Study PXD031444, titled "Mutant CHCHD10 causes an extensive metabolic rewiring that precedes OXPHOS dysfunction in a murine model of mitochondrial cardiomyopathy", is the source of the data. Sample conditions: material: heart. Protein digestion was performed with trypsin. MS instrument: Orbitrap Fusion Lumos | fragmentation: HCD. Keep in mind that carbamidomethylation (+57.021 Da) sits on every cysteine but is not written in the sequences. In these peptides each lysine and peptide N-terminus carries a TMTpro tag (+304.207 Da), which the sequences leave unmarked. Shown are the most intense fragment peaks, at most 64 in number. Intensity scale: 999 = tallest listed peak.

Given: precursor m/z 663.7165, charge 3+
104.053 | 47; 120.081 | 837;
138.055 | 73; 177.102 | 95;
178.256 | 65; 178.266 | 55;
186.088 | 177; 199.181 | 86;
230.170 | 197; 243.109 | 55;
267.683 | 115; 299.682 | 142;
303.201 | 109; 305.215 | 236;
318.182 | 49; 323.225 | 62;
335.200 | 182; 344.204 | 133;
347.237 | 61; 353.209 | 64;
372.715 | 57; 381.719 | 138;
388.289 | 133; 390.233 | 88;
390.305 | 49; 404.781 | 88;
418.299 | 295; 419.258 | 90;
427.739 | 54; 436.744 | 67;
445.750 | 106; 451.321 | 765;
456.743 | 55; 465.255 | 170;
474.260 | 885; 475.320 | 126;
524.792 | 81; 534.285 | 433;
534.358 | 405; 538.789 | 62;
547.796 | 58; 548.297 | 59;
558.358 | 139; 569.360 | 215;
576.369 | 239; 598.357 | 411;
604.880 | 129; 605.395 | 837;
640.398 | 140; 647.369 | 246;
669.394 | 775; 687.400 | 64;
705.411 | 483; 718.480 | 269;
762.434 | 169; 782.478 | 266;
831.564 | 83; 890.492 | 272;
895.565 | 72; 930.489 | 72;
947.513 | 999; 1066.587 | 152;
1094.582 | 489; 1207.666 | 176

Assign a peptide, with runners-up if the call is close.
IGTEGQGFLIAM[Oxidation]K, 0.99

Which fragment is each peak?
  104.053 M immonium
  120.081 F immonium
  186.088 internal-GQ
  243.109 internal-GQG
  267.683 y2-CH4SO^2
  299.682 y2^2
  303.201 y3-CH4SO^2
  305.215 whole tag
  318.182 internal-GFL
  335.200 y3^2
  390.305 a1
  418.299 b1
  451.321 y1
  475.320 b2
  534.358 y2-CH4SO
  558.358 b3-H2O
  576.369 b3
  598.357 y2
  605.395 y3-CH4SO
  669.394 y3
  687.400 b4-H2O
  705.411 b4
  718.480 y4-CH4SO
  762.434 b5
  782.478 y4
  831.564 y5-CH4SO
  890.492 b6
  895.565 y5
  930.489 b7-NH3
  947.513 b7
  1066.587 a8
  1094.582 b8
  1207.666 b9

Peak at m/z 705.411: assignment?
For m/z 705.411, the assignment is b4: the first 4 residues (IGTE), charge 1+.

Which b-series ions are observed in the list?
b1, b2, b3, b4, b5, b6, b7, b8 and b9.

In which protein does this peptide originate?
Isobutyryl-CoA dehydrogenase, mitochondrial (Acad8, Q9D7B6), residues 257 to 269.

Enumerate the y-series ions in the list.
y1, y2, y3, y4 and y5.